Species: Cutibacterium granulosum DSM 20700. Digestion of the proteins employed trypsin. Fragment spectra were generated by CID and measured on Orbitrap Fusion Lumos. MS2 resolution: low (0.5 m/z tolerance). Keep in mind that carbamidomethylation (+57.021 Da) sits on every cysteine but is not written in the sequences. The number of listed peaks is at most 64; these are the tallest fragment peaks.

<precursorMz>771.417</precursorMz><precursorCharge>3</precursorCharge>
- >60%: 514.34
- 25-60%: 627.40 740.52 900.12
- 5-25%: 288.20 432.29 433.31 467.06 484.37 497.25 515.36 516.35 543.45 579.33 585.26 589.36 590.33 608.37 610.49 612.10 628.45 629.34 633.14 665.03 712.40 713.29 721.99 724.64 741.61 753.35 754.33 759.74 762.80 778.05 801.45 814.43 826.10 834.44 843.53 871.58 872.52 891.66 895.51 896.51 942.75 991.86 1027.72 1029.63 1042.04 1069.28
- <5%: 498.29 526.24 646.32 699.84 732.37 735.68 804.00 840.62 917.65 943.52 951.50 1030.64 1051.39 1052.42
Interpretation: TQTPNSGKPTGTLSAMLLPELR
P(correct): 0.99
Mods: none
Elemental formula: C99H170N28O33S
Backbone bonds with an ion: 9 of 21
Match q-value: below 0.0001
Source protein: Transcription termination factor Rho (rho, U1FFI1)
Location: 2-23
Residues whose order the peaks leave open: T1-Q2, P4-K8, P9-L13, S14-A15, P19-E20, L21-R22
Marked peaks: 514.34 (y4), 627.40 (y5), 740.52 (y6), 900.12 (b18++), 871.58 (y7), 843.53 (b17++), 515.36 (y4 isotope), 628.45 (y5 isotope), 991.86 (y19++), 1029.63 (y9), 872.52 (y7 isotope), 741.61 (y6 isotope), 1042.04 (y20++), 814.43 (b8), 288.20 (y2), 1030.64 (y9 isotope)